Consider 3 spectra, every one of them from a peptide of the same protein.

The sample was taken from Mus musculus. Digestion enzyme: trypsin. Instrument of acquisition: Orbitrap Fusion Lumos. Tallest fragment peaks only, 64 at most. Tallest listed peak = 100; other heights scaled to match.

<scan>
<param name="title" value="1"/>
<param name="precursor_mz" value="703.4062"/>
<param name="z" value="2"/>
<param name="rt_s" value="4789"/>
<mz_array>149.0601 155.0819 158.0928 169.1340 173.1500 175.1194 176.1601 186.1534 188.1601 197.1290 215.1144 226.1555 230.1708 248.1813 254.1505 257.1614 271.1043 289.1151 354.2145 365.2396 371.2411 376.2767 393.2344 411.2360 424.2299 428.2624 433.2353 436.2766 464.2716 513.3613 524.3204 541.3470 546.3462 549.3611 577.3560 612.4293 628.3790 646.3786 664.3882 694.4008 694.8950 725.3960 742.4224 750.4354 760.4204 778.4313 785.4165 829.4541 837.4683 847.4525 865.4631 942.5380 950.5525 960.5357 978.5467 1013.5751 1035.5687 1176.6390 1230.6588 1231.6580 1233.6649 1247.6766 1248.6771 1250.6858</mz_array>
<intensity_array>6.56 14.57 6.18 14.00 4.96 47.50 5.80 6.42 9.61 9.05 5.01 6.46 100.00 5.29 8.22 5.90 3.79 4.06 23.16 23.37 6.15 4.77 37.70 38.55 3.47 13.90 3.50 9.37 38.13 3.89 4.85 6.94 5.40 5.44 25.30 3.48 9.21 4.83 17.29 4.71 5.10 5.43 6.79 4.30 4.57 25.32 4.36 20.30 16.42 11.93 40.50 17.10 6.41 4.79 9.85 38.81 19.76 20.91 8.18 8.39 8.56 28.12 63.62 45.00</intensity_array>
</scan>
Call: (+229.16)-YALSNSIGPVR [99%]
Peak annotations:
internal GP	155.0819
y1-NH3	158.0928
internal PV-CO	169.1340
y1	175.1194
internal PV	197.1290
cleaved tag	230.1708
internal GPV	254.1505
y2-NH3	257.1614
internal SNS-H2O	271.1043
internal SNS	289.1151
y3-NH3	354.2145
a1	365.2396
y3	371.2411
b1	393.2344
y4-NH3	411.2360
y4	428.2624
a2	436.2766
b2	464.2716
y5-NH3	524.3204
y5	541.3470
a3	549.3611
b3	577.3560
y6	628.3790
b4-H2O	646.3786
b4	664.3882
p-H2O(2+)	694.4008
p-NH3(2+)	694.8950
y7-NH3	725.3960
y7	742.4224
a5	750.4354
b5-H2O	760.4204
b5	778.4313
y8	829.4541
a6	837.4683
b6-H2O	847.4525
b6	865.4631
y9	942.5380
a7	950.5525
b7-H2O	960.5357
b7	978.5467
y10	1013.5751
b8	1035.5687

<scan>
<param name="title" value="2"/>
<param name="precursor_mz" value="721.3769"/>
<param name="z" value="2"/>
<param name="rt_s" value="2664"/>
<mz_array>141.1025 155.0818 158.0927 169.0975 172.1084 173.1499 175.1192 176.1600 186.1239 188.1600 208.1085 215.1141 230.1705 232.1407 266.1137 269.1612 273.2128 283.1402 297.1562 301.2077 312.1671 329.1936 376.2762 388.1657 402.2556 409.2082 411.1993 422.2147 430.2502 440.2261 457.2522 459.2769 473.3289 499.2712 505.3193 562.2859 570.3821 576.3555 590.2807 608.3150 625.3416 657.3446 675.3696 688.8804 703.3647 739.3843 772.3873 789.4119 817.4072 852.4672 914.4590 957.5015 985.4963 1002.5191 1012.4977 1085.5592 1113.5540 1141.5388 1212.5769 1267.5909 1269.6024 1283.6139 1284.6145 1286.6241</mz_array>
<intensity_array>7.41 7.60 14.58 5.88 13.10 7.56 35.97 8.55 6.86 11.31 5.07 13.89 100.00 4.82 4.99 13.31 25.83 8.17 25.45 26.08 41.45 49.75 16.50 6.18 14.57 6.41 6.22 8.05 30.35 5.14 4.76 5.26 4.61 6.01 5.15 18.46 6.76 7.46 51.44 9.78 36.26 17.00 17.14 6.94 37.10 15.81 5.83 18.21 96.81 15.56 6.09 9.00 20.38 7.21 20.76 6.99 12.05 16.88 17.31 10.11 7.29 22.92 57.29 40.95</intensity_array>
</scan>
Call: (+229.16)-AEC(+57.02)LNPAQPGR [99%]
Peak annotations:
internal PA-CO	141.1025
internal PG	155.0818
y1-NH3	158.0927
internal PA	169.0975
y1	175.1192
y2-NH3	215.1141
cleaved tag	230.1705
y2	232.1407
a1	273.2128
internal NPA	283.1402
internal PAQ	297.1562
b1	301.2077
y3-NH3	312.1671
y3	329.1936
internal C(+57.02)LN	388.1657
a2	402.2556
internal NPAQ	411.1993
b2	430.2502
y4-NH3	440.2261
y4	457.2522
a3	562.2859
b3	590.2807
y6-NH3	608.3150
y6	625.3416
a4	675.3696
b4	703.3647
y7	739.3843
a5	789.4119
b5	817.4072
y8	852.4672
b6	914.4590
a7	957.5015
b7	985.4963
y9	1012.4977
a8	1085.5592
b8	1113.5540
y10	1141.5388

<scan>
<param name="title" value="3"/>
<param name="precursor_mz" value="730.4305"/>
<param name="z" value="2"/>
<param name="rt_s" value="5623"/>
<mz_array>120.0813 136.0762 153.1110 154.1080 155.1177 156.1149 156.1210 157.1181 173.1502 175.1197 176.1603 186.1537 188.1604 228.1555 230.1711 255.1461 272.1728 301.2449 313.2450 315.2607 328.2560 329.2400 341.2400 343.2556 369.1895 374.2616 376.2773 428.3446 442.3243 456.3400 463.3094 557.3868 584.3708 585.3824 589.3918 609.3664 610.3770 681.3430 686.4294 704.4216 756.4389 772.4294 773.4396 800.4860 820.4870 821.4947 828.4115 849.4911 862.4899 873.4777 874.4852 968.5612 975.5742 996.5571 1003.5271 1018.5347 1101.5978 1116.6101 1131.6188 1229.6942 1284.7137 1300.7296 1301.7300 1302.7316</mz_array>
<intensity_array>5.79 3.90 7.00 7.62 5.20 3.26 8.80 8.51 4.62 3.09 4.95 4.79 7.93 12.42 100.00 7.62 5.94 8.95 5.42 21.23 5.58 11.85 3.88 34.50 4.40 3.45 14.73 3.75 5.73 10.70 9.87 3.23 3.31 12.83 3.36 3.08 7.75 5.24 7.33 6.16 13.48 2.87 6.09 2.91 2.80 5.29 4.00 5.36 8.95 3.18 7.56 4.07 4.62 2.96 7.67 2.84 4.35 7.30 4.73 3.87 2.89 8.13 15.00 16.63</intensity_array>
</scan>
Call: (+229.16)-VLFDTGLVNPR [99%]
Peak annotations:
immonium F	120.0813
y1	175.1197
cleaved tag	230.1711
y2-NH3	255.1461
y2	272.1728
a1	301.2449
b1	329.2400
y3-NH3	369.1895
b2	442.3243
b3	589.3918
b4	704.4216
y7	756.4389
b6	862.4899
b7	975.5742
y9	1018.5347
y10	1131.6188
Apparently also in the isolation window: (+229.16)-LIETYFSK(+229.16) (2+), giving y1 376.2773, b2 456.3400, y2 463.3094, b3 585.3824, y3 610.3770, b4 686.4294, y4 773.4396, b5 849.4911, y5 874.4852, b6 996.5571, y6 1003.5271, y7 1116.6101

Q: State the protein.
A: Nidogen-1 (Nid1, P10493).

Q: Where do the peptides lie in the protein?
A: YALSNSIGPVR (649-659), VLFDTGLVNPR (1055-1065), AECLNPAQPGR (1131-1141).

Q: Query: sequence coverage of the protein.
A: Of 1245 residues, they cover 33 (3%).